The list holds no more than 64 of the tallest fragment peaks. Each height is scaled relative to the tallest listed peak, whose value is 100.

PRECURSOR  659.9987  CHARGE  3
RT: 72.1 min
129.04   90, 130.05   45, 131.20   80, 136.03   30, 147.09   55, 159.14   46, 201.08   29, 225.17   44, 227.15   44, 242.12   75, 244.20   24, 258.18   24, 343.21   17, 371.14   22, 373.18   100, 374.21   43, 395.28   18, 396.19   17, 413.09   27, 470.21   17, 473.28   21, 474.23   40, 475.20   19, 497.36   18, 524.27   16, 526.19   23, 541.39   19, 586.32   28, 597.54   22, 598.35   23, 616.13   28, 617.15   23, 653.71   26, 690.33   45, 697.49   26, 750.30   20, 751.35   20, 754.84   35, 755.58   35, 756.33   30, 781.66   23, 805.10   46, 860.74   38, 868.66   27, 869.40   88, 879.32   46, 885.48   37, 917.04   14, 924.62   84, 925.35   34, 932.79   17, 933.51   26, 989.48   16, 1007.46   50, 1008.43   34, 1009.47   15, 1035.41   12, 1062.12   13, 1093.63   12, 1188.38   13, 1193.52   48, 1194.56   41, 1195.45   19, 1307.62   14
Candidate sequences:
  LQEVDSIWKEFETPEK (99%)
PTMs: none
Bonds covered: 13 of 15
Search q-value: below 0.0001
Measured neutral mass: 1976.974 Da
Annotation: [(373.18, "y3"), (129.04, "y1-H2O"), (869.40, "y14(2+)"), (242.12, "b2"), (147.09, "y1"), (1007.46, "y8"), (1193.52, "y9"), (879.32, "y7"), (159.14, "imm(W)"), (1194.56, "y9+i"), (474.23, "y4"), (754.84, "y12(2+)"), (1008.43, "y8+i"), (586.32, "y5-NH3"), (653.71, "y10(2+)"), (697.49, "y11(2+)"), (258.18, "y2-H2O"), (597.54, "y9(2+)"), (371.14, "b3"), (750.30, "y6"), (541.39, "b9-H2O(2+)"), (932.79, "y15(2+)"), (470.21, "b4"), (343.21, "a3"), (989.48, "y8-H2O")]

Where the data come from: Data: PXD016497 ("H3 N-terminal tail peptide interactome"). Material from Xenopus laevis was analysed. Sample details: material: egg extract; extract: biotinylated H3.3 N-terminal tail peptide pull-down, streptavidin beads. The protease used was trypsin. Instrument: Orbitrap Fusion (fragmentation by HCD). Low-resolution MS/MS; allow 0.5 m/z on fragment masses.